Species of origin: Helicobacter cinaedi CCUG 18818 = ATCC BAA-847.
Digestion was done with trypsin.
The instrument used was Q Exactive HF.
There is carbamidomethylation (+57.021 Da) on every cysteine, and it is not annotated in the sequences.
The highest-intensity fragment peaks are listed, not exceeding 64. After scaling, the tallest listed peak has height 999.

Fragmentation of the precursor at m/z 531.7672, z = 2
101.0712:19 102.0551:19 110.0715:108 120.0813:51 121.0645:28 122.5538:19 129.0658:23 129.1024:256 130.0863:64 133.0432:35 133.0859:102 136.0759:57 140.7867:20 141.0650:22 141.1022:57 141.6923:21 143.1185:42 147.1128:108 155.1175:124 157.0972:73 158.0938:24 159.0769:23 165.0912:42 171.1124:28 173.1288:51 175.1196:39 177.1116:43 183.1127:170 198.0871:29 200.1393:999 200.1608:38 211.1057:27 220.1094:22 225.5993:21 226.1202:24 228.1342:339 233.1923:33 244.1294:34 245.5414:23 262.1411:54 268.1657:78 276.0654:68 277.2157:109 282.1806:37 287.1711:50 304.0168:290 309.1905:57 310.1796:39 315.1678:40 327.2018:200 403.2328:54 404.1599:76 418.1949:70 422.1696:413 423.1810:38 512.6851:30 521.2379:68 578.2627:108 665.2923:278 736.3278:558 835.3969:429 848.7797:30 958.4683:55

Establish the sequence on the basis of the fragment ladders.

For precursor m/z 531.7672 and charge 2+: neutral mass 1061.520 Da.

y series read C-terminus first; origin at water plus a proton (19.018):
y1 147.1128: +128.0950 = K
y2 262.1411: +115.0283 = D
y3 422.1696: +160.0285 = C(+57.02)
y4 521.2379: +99.0683 = V
y5 578.2627: +57.0248 = G
y6 665.2923: +87.0296 = S
y7 736.3278: +71.0355 = A
y8 835.3969: +99.0691 = V
Last y -> MH+ (whole peptide): 227.13 = a gap that fits A + R, or L/I + N, or Q + V (order open)

b series (read from the N-terminus; start 1.007, a proton):
b2 228.1342: +227.1269 = a gap that fits A + R, or L/I + N, or Q + V (order open)
b3 327.2018: +99.0676 = V

Reading, N- to C-terminus: <227.1269>VASGVCDK (unresolved stretches are given as masses).

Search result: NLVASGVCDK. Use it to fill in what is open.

NL weighs 227.127, for the gap of 227.1269.
Total: 1061.518 Da calculated, 1061.520 Da from the precursor.

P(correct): 0.99
Peak labels: 129.1024 y(1)-18 | 130.0863 y(1)-17 | 133.0432 Imm-C(cam) | 141.0650 int AS-18 | 143.1185 int VA-28 | 147.1128 y(1) | 157.0972 int GV | 159.0769 int AS | 171.1124 int VA | 200.1393 a(2) | 211.1057 b(2)-17 | 228.1342 b(2) | 244.1294 y(2)-18 | 262.1411 y(2) | 276.0654 int CD | 309.1905 b(3)-18 | 310.1796 b(3)-17 | 315.1678 int VASG | 327.2018 b(3) | 404.1599 y(3)-18 | 422.1696 y(3) | 521.2379 y(4) | 578.2627 y(5) | 665.2923 y(6) | 736.3278 y(7) | 835.3969 y(8)